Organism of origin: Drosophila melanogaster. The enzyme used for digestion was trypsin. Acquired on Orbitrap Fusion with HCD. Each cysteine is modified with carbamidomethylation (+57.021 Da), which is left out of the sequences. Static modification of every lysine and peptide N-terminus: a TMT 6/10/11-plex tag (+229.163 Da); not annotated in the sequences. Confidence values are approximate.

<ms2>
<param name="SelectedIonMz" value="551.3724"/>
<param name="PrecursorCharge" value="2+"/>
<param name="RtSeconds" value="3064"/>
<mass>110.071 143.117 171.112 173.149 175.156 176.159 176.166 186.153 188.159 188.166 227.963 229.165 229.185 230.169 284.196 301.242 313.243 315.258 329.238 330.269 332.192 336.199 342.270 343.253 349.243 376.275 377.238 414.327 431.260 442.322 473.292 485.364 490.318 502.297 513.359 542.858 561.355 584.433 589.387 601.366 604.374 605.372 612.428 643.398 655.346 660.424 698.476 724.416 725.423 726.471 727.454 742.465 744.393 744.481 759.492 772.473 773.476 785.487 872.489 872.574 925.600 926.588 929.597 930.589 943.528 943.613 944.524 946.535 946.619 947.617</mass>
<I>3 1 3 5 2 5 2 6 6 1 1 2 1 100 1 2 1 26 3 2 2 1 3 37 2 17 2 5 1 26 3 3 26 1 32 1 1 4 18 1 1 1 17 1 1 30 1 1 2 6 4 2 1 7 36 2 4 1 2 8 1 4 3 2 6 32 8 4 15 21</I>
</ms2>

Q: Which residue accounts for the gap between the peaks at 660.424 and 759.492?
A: Gap 99.068: valine (V), residue mass 99.068.

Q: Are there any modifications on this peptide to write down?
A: No, there is none to report.

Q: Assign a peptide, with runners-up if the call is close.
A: LVAVGGK (confidence 95%)

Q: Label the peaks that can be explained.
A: internal VA-CO = 143.12, internal VA = 171.11, cleaved tag = 230.17, a1 = 315.26, b1 = 343.25, y1 = 376.28, a2 = 414.33, b2 = 442.32, y3-NH3 = 473.29, a3 = 485.36, y3 = 490.32, b3 = 513.36, parent-NH3 2+ = 542.86, a4 = 584.43, y4 = 589.39, b4 = 612.43, y5-NH3 = 643.40, y5 = 660.42, a6 = 698.48, b6 = 726.47, y6-NH3 = 742.47, y6 = 759.49

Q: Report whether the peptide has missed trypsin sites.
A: None were missed.

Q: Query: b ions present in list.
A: b1, b2, b3, b4 and b6.